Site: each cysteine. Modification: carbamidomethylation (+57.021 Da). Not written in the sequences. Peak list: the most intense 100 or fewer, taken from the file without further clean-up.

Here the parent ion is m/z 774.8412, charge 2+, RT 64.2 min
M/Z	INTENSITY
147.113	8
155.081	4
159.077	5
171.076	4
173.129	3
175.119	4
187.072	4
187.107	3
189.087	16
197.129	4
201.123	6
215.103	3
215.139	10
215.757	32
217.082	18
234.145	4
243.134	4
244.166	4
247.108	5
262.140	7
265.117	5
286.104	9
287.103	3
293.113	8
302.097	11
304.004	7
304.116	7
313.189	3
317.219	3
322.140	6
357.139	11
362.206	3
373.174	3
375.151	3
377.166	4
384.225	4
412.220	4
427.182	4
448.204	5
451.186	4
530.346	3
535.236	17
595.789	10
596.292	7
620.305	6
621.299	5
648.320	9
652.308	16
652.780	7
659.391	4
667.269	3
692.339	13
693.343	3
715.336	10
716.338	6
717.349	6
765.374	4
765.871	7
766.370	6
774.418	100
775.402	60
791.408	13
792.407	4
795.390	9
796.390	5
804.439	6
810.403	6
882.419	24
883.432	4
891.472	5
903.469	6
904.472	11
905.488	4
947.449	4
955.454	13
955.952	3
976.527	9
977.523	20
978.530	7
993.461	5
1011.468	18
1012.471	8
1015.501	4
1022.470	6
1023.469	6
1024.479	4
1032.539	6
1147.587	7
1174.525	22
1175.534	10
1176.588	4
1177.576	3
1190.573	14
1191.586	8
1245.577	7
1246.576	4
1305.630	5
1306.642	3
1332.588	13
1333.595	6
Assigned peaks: 147.113 [y1 +K] | 262.140 [y2 +D] | 377.166 [y3 +D] | 448.204 [y4 +A] | 535.236 [y5 +S] | 648.320 [y6 +L] | 795.390 [y7 +F] | 882.419 [y8 +S] | 1011.468 [y9 +E] | 1174.525 [y10 +Y] | 1332.588 [y12 +SA] | 217.082 [b2 +SE] | 304.116 [b3 +S] | 375.151 [b4 +A] | 993.461 [y9-H2O] | 286.104 [b3-H2O] | 357.139 [b4-H2O] | 189.087 [a2] | 302.097 [ADD internal] | 322.140 [SAY internal] | 796.390 [y7 isotope] | 1012.471 [y9 isotope] | 1175.534 [y10 isotope] | 1333.595 [y12 isotope]
Best hit: SESAYESFLSADDK
Chance of being right: 0.99
Also possible: none
Modified residues: none
Elemental formula: C66H97N15O28
Calculated mass: 1547.6627 Da
Error: +3.3 ppm
Intensity explained: 28%
Cleavages seen: 12 of 13
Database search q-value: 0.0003
Taxon: Bos taurus
Termini: one end was not made by the enzyme
Residues whose order the peaks leave open: S1-E2

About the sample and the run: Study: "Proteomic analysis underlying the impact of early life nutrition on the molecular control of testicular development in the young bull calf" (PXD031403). The sample is from Bos taurus. The sample: material: testes parenchyma. For digestion, trypsin was used. MS instrument: Q Exactive | fragmentation: HCD.